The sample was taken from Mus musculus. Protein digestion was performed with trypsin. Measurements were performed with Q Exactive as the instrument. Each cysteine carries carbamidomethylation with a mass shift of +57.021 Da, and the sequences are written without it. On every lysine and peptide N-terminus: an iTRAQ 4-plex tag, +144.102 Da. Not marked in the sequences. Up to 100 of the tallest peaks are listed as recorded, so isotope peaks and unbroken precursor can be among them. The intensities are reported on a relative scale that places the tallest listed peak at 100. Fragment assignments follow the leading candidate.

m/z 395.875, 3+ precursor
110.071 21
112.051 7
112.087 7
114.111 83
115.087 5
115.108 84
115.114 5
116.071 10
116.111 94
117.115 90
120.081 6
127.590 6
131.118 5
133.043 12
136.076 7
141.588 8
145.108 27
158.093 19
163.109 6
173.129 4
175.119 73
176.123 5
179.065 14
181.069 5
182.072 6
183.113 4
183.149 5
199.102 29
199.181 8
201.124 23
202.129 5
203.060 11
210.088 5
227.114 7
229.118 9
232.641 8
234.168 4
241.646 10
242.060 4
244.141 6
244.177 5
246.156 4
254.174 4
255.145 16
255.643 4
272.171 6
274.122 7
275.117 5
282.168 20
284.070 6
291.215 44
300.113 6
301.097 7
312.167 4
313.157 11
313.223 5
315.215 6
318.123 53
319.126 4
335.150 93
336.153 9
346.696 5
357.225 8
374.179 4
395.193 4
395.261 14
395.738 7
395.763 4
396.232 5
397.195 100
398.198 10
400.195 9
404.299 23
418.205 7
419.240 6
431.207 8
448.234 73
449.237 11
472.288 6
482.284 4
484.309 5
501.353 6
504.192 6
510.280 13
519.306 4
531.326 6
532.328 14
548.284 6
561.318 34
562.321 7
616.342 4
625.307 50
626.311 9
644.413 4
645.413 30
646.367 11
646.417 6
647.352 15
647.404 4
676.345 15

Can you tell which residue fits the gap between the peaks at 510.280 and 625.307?
They sit 115.027 apart, and that matches aspartate (D) (residue mass 115.027).

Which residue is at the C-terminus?
Arginine, written R.

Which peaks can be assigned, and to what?
  175.119 y1+ +R
  335.150 y2+ +C
  448.234 y3+ +I
  561.318 y4+ +L
  676.345 y5+ +D
  282.168 b1+ +H
  141.588 b1++
  199.102 b2++ +D
  510.280 b3+ +L
  255.643 b3++
  625.307 b4+ +D
  313.157 b4++
  158.093 y1-NH3+
  318.123 y2-NH3+
  431.207 y3-NH3+
  254.174 a1+
  482.284 a3+
  201.124 int. DL-CO
  229.118 int. DL
  274.122 int. IC
  110.071 H immonium
  112.087 R-NH3 immonium
  133.043 C(cam) immonium
  145.108 cleaved tag
  114.111 reporter
  115.108 reporter
  115.114 reporter
  116.111 reporter
  117.115 reporter
  176.123 y1+ iso1
  202.129 int. DL-CO iso1
  319.126 y2-NH3+ iso1
  336.153 y2+ iso1
  449.237 y3+ iso1
  562.321 y4+ iso1
  626.311 b4+ iso1

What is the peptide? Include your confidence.
HDLDLICR (99%)